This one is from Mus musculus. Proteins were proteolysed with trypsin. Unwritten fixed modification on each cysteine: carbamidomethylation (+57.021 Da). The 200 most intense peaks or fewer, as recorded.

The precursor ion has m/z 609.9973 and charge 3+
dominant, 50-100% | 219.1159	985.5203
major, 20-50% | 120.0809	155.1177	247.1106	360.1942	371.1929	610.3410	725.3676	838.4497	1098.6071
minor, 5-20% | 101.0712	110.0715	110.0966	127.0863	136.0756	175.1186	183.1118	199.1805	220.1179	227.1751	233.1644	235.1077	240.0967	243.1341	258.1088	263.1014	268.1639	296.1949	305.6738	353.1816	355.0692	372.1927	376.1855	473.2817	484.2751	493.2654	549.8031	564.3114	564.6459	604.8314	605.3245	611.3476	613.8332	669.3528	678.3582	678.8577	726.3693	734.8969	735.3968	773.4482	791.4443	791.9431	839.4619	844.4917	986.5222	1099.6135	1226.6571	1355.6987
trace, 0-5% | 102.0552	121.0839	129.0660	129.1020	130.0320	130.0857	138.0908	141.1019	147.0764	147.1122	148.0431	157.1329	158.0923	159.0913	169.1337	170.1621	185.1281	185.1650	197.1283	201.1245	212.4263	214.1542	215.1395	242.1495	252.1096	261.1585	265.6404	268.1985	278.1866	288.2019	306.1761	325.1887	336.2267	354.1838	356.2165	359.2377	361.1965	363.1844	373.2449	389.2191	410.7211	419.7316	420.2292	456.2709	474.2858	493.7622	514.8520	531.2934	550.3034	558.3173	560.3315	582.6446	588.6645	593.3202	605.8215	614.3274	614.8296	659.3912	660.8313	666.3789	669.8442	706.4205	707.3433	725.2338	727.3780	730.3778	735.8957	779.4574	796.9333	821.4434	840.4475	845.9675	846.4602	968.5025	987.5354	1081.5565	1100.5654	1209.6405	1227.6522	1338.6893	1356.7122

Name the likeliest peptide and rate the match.
M[Oxidation]VLLEQLFLDHNALR
Match confidence: 0.99

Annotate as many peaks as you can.
219.1159 a2 | 985.5203 y8 | 725.3676 y6 | 838.4497 y7 | 247.1106 b2 | 120.0809 imm. F | 360.1942 b3 | 1098.6071 y9 | 371.1929 internal LEQ | 986.5222 y8 isotope | 473.2817 b4 | 605.3245 y10-NH3 2+ | 175.1186 y1 | 258.1088 internal EQ | 199.1805 internal LL-CO | 669.3528 b11-H2O 2+ | 227.1751 internal LL | 734.8969 y12 2+ | 735.3968 y12 2+ isotope | 678.3582 b11 2+ | 726.3693 y6 isotope | 296.1949 b3-CH4SO | 493.2654 y8 2+ | 1099.6135 y9 isotope | 791.4443 y13 2+ | 243.1341 internal LE | 101.0712 imm. Q | 549.8031 y9 2+ | 1226.6571 y10 | 353.1816 internal LEQ-H2O | 240.0967 internal EQ-H2O | 220.1179 a2 isotope | 678.8577 b11 2+ isotope | 484.2751 internal LLEQ | 110.0715 imm. H | 376.1855 internal FLD | 1355.6987 b11 | 604.8314 y10-H2O 2+ | 613.8332 y10 2+ | 233.1644 internal LF-CO | 791.9431 y13 2+ isotope | 183.1118 b2-CH4SO | 372.1927 internal LEQ isotope | 305.6738 y5 2+ | 261.1585 internal LF | 669.8442 b11-NH3 2+ | 102.0552 imm. E | 1227.6522 y10 isotope | 157.1329 internal AL-CO | 1209.6405 y10-NH3 | 550.3034 y9 2+ isotope | 605.8215 y10-NH3 2+ isotope | 493.7622 y8 2+ isotope | 419.7316 y7 2+ | 359.2377 y3 | 361.1965 b3 isotope | 242.1495 internal QL | 588.6645 p-CH4SO 3+ | 356.2165 internal LLE | 215.1395 internal LE-CO | 363.1844 y6 2+ | 214.1542 internal QL-CO | 185.1281 internal AL | 727.3780 y6 2nd isotope | 389.2191 internal QLF | 1356.7122 b11 isotope | 306.1761 y5 2+ isotope | 474.2858 b4 isotope | 666.3789 b6-CH4SO | 288.2019 y2 | 730.3778 b6 | 158.0923 y1-NH3 | 735.8957 y12 2+ 2nd isotope | 593.3202 y5-NH3 | 121.0839 imm. F isotope | 354.1838 internal LEQ-H2O isotope | 252.1096 internal HN | 420.2292 y7 2+ isotope | 410.7211 y7-H2O 2+

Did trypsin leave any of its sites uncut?
The peptide contains none.

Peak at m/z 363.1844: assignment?
m/z 363.1844 is y6 2+: the last 6 residues (DHNALR), charge 2+.

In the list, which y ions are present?
y1, y2, y3, y5, y6, y7, y8, y9, y10, y12 and y13.

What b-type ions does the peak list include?
b2, b3, b4, b6 and b11.